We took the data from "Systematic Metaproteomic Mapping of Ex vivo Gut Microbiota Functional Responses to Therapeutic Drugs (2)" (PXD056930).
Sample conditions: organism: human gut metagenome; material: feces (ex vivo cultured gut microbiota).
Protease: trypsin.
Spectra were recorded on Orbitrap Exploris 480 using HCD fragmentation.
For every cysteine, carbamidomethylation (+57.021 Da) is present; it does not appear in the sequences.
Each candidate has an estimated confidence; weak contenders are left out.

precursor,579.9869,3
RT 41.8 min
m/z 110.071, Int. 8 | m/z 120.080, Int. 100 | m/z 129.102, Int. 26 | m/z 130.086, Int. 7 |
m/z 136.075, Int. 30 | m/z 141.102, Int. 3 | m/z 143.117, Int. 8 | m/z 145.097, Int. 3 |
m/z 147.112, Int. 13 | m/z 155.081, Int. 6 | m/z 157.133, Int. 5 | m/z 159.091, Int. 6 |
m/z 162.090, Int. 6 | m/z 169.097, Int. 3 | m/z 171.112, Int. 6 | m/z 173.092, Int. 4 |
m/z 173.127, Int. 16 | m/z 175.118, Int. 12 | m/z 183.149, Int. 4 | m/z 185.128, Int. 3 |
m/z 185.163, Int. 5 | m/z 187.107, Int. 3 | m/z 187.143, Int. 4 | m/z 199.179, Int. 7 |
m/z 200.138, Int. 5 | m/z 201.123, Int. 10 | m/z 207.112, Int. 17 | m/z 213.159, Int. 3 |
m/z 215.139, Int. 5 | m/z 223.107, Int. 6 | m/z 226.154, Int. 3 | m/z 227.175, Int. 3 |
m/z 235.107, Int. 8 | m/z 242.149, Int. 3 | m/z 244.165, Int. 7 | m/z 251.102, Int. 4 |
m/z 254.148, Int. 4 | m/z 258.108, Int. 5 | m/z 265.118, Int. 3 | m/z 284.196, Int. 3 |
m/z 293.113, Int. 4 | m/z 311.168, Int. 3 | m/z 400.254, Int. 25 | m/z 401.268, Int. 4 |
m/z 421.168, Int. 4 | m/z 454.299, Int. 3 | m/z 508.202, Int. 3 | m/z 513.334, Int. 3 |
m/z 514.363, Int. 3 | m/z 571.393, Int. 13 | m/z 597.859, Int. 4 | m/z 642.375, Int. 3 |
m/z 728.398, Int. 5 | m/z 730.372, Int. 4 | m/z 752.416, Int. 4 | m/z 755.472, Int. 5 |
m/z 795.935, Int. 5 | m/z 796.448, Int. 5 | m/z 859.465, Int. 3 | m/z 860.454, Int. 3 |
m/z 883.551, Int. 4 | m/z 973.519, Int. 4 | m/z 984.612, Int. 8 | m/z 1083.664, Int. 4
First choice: FSYEQVTKLEIPGVK
Match probability: 0.99
Backbone bonds with an ion: 10 of 14
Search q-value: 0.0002
Precursor neutral mass: 1736.939 Da
Assigned peaks: 147.11 y1, 400.25 y4, 513.33 y5, 642.38 y6, 755.47 y7, 883.55 y8, 984.61 y9, 1083.66 y10, 752.42 y13²⁺, 795.94 y14²⁺, 235.11 b2, 129.10 y1-H2O, 130.09 y1-NH3, 597.86 y11-NH3²⁺, 207.11 a2, 155.08 int. PG, 173.13 int. VT-CO, 201.12 int. VT, 223.11 int. SY-CO, 251.10 int. SY, 254.15 int. PGV, 258.11 int. EQ, 265.12 int. YE-CO, 293.11 int. YE, 421.17 int. YEQ, 508.20 int. SYEQ, 120.08 imm. F, 136.08 imm. Y